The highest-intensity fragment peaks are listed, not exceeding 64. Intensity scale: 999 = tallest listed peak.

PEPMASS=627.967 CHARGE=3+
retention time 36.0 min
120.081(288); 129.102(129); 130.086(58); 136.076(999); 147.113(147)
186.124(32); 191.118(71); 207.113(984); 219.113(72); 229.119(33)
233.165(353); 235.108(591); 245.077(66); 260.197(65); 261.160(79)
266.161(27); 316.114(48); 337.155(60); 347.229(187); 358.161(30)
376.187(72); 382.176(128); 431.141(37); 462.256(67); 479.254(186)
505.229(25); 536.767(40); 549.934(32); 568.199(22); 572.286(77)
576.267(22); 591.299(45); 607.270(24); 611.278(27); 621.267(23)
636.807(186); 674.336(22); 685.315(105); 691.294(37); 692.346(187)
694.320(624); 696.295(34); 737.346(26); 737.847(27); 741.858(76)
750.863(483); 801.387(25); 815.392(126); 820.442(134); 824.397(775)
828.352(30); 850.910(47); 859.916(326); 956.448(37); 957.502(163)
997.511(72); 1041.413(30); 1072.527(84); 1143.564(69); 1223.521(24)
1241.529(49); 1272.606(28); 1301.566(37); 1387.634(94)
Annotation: 147.11 is y1 +K, 260.20 is y2 +L, 347.23 is y3 +S, 462.26 is y4 +D, 591.30 is y5 +E, 692.35 is y6 +T, 820.44 is y7 +K, 957.50 is y8 +H, 479.25 is y8^2, 1072.53 is y9 +D, 536.77 is y9^2, 1143.56 is y10 +A, 572.29 is y10^2, 1272.61 is y11 +E, 636.81 is y11^2, 1387.63 is y12 +D, 694.32 is y12^2, 750.86 is y13^2 +I, 824.40 is y14^2 +F, 549.93 is y14^3, 859.92 is y15^2 +A, 235.11 is b2 +YA, 382.18 is b3 +F, 129.10 is y1-H2O, 130.09 is y1-NH3, 674.34 is y6-H2O, 685.32 is y12-H2O^2, 741.86 is y13-H2O^2, 815.39 is y14-H2O^2, 850.91 is y15-H2O^2, 207.11 is a2, 191.12 is int AF-CO, 219.11 is int AF, 229.12 is int ID, 233.17 is int FI-CO, 245.08 is int DE, 261.16 is int FI, 266.16 is int HK, 316.11 is int DEA, 358.16 is int IDE, 376.19 is int FID, 431.14 is int DEAD, 505.23 is int FIDE, 120.08 is imm. F, 136.08 is imm. Y
Best hit: YAFIDEADHKTEDSLK (confidence 0.99)
Molecular formula: C83H124N20O30; Share of listed intensity explained: 93%; Bonds covered: 15 of 15; Protein's organism: Escherichia coli; Precursor neutral mass: 1880.879 Da

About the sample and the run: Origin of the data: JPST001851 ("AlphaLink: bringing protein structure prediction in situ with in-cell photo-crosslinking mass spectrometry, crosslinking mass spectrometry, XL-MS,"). Sample origin: Escherichia coli. Sample details: run type: fraction series; strain: K12; material: cells; treatment: photo-leucine labelling and in-cell UV crosslinking; dose: 0.75 mM photo-leucine; time: 22 h growth; medium: M9 minimal medium with 0.2% glucose; extract: membrane fraction, crosslinked peptides enriched by SCX and SEC; fraction: SCX20_SEC10. Digestion: trypsin. Mass spectrometer used: Orbitrap Fusion Lumos.